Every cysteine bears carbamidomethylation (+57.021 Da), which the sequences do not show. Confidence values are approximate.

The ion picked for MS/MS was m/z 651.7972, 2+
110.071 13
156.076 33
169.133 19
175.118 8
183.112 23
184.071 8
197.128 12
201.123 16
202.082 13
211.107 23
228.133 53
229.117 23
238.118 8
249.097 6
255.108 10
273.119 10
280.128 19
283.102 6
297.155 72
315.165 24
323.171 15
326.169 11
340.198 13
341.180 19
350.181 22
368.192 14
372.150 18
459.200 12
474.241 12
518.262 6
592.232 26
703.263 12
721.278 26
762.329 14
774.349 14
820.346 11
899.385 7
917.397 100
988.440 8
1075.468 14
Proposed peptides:
1) LNSAPVEGYSEH [0.99]
Chemical formula: C56H83N15O21
Calculated monoisotopic mass: 1301.5888 Da
Error: -6.9 ppm
Backbone bonds with an ion: 8 of 11
Protein match: Lactosylceramide alpha-2,3-sialyltransferase (ST3GAL5, Q9UNP4)
Stretches of unproven order: L1-N2, G8-Y9, S10-E11
Fragment matches:
y1+: 156.076
y3+: 372.150
y5+: 592.232
y6+: 721.278
y7+: 820.346
y8+: 917.397
y8++: 459.200
y9+: 988.440
y10+: 1075.468
b2+: 228.133
b3+: 315.165
y6-H2O+: 703.263
y8-H2O+: 899.385
b2-NH3+: 211.107
b3-H2O+: 297.155
b4-H2O+: 368.192
int(PV-CO): 169.133
int(NS-H2O): 184.071
int(PV): 197.128
int(VE-CO): 201.123
int(NS): 202.082
int(VE): 229.117
int(NSA-H2O): 255.108
int(NSA): 273.119
int(PVE): 326.169
imm(H): 110.071

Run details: Sample: Homo sapiens. Ions fragmented via HCD.